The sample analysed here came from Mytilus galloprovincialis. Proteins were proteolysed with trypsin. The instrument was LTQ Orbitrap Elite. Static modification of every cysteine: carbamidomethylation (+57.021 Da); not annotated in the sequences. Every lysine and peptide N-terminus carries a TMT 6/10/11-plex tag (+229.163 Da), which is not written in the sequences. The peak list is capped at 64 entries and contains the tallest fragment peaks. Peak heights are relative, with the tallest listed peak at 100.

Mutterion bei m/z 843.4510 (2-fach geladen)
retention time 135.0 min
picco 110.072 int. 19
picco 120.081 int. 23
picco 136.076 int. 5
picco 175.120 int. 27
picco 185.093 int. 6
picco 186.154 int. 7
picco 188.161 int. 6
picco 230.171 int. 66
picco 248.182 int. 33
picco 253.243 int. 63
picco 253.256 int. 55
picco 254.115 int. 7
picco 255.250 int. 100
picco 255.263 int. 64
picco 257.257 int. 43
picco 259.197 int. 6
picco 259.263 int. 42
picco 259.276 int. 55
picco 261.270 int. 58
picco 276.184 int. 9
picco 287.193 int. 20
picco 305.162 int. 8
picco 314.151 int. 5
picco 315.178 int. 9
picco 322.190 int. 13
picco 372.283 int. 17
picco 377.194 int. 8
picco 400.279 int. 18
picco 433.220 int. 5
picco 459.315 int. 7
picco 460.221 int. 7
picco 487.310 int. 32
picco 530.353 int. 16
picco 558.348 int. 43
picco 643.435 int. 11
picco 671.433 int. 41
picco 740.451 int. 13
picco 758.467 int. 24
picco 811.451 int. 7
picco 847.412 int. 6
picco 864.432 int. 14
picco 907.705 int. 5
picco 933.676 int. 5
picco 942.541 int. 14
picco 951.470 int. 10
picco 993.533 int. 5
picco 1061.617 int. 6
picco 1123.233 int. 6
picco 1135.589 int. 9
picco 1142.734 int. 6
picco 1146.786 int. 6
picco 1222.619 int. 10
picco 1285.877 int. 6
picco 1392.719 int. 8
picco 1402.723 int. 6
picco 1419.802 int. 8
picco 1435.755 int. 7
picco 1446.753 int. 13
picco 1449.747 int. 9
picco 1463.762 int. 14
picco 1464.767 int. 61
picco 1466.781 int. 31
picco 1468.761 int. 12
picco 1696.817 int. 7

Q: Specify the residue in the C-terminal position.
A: R = arginine.

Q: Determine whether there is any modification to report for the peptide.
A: Yes, record oxidation on M11.

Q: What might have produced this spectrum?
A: GLSAISPSFQM[Oxidation]FR
Confidence: high
Also possible: none

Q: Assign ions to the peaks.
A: 230.171 (whole tag), 558.348 (b(4)), 671.433 (b(5)), 487.310 (b(3)), 175.120 (y(1)), 758.467 (b(6)), 120.081 (imm. F), 287.193 (b(1)), 400.279 (b(2)), 372.283 (a(2)), 530.353 (a(4)), 740.451 (b(6)-H2O), 322.190 (y(2)), 643.435 (a(5)), 951.470 (y(8)-CH4SO), 1135.589 (y(10)-CH4SO), 305.162 (y(2)-NH3), 459.315 (a(3)), 460.221 (PSFQ internal), 811.451 (precursor-CH4SO 2+), 259.197 (a(1))

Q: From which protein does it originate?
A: ZP domain-containing protein (MGAL_10B052630, A0A8B6FDI6), residues 233 to 245.

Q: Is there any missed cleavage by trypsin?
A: Missed sites: 0.

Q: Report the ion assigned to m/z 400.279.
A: m/z 400.279: b(2), the first 2 residues (GL), charge 1+.